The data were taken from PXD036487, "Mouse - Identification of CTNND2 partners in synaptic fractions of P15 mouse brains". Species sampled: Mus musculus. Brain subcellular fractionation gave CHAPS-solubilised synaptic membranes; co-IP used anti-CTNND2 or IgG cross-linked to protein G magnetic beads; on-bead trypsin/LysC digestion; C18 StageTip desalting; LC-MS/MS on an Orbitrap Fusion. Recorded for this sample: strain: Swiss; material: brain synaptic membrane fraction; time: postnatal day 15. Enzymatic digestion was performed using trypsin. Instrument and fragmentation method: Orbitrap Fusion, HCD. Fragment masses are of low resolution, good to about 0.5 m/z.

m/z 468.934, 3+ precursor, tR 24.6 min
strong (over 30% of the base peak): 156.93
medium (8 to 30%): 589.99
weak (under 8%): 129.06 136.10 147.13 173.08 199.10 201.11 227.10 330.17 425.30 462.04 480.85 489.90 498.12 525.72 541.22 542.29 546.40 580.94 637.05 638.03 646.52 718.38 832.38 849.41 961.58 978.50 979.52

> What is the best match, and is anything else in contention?
ILSLEMASRKEK
Probability: 0.99
Lower-ranked matches: none

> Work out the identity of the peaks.
718.38 [y6+], 849.41 [y7+], 978.50 [y8+], 489.90 [y8++], 589.99 [y10++], 646.52 [y11++], 227.10 [b2+], 129.06 [y1-H2O+], 199.10 [a2+], 979.52 [y8+ isotope]

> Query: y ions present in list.
y6, y7, y8, y10 and y11.